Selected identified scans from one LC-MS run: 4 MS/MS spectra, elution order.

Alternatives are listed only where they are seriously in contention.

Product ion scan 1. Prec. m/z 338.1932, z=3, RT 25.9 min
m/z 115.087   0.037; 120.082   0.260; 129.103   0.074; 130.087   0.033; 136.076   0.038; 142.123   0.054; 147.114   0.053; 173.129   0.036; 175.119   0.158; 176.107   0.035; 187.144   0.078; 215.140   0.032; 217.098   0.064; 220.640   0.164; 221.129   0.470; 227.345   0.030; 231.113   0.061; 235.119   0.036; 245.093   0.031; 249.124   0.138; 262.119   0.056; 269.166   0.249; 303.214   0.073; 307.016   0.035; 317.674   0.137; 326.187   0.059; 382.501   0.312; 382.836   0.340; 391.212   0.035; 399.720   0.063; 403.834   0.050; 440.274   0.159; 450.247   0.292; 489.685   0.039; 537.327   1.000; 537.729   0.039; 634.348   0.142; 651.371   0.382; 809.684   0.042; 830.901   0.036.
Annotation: 175.12 = y_1+, 303.21 = y_2+, 440.27 = y_3+, 220.64 = y_3++, 537.33 = y_4+, 269.17 = y_4++, 651.37 = y_5+, 326.19 = y_5++, 399.72 = y_6++, 450.25 = y_7++, 215.14 = b_2+, 634.35 = y_5-NH3+, 317.67 = y_5-NH3++, 391.21 = y_6-NH3++, 187.14 = a_2+, 221.13 = int(TF-CO), 231.11 = int(TF-H2O), 235.12 = int(PH), 249.12 = int(TF), 262.12 = int(FN), 120.08 = F immonium
Likeliest peptide: LTFNPHKR (prob. 99%)

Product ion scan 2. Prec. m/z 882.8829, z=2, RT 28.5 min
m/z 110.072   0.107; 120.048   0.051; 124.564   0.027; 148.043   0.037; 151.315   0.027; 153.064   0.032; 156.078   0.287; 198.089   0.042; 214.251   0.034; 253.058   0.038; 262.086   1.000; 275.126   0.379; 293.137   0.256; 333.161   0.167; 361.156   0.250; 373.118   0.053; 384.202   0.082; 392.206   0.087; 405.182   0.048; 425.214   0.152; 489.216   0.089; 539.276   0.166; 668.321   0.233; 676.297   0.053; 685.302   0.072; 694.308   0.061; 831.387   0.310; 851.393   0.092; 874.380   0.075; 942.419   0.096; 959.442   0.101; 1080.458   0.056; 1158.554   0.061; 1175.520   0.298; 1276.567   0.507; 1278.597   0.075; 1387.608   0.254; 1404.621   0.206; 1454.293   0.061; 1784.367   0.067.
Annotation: 156.08 = y_1+, 293.14 = y_2+, 392.21 = y_3+, 539.28 = y_4+, 668.32 = y_5+, 831.39 = y_6+, 959.44 = y_7+, 1175.52 = y_9+, 1276.57 = y_10+, 1404.62 = y_11+, 262.09 = b_3+, 361.16 = b_4+, 489.22 = b_5+, 275.13 = y_2-H2O+, 942.42 = y_7-NH3+, 1387.61 = y_11-NH3+, 694.31 = y_11-NH3++, 198.09 = b_3-CH4SO+, 425.21 = b_5-CH4SO+, 333.16 = a_4+, 874.38 = precursor-NH3++, 384.20 = int(FVH), 110.07 = H immonium
Likeliest peptide: GGM[Oxidation]VQTSEQYEFVHH (prob. 99%)

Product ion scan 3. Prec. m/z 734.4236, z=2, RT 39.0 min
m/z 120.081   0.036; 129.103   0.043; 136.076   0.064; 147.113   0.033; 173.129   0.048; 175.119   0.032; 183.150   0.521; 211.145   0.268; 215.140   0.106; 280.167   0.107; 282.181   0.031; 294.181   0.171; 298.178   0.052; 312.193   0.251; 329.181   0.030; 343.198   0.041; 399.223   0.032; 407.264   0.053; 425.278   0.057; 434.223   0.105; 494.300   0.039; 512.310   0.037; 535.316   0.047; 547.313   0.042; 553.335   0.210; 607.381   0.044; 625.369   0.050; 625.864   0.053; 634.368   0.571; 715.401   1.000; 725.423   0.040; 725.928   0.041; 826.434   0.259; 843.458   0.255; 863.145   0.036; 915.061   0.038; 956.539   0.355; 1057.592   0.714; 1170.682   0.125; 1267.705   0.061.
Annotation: 147.11 = y_1+, 434.22 = y_4+, 547.31 = y_5+, 715.40 = y_7+, 843.46 = y_8+, 956.54 = y_9+, 1057.59 = y_10+, 1170.68 = y_11+, 634.37 = y_12++, 298.18 = b_3+, 512.31 = b_5+, 129.10 = y_1-H2O+, 329.18 = y_3-H2O+, 826.43 = y_8-NH3+, 625.37 = y_12-H2O++, 625.86 = y_12-NH3++, 280.17 = b_3-H2O+, 494.30 = b_5-H2O+, 607.38 = b_6-H2O+, 173.13 = a_2+, 725.42 = precursor-H2O++, 183.15 = int(PI-CO), 211.15 = int(PI), 215.14 = int(IT), 282.18 = int(PAL), 294.18 = int(PIT-H2O), 312.19 = int(PIT), 343.20 = int(TLQ), 399.22 = int(SPIT), 425.28 = int(PITL), 553.34 = int(PITLQ), 725.93 = precursor-H2O++ isotope
Likeliest peptide: LSPITLQPALSEAK (prob. 99%)

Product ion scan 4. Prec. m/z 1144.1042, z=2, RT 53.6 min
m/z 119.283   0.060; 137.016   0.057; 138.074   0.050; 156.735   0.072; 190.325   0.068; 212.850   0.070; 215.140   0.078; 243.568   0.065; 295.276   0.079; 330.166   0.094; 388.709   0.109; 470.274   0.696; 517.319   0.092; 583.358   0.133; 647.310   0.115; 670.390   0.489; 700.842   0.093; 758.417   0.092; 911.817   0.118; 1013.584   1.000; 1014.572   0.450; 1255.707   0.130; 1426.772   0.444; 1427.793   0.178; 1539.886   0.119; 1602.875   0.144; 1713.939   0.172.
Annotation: 470.27 = y_4+, 583.36 = y_5+, 670.39 = y_6+, 1013.58 = y_9+, 1255.71 = y_11+, 1426.77 = y_13+, 215.14 = b_2+, 330.17 = int(TLD)
Likeliest peptide: LTLDMSSLGNIEPFVSIPTPR (prob. 90%)

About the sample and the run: Sample source (organism): Homo sapiens. Which fragmentation method? HCD.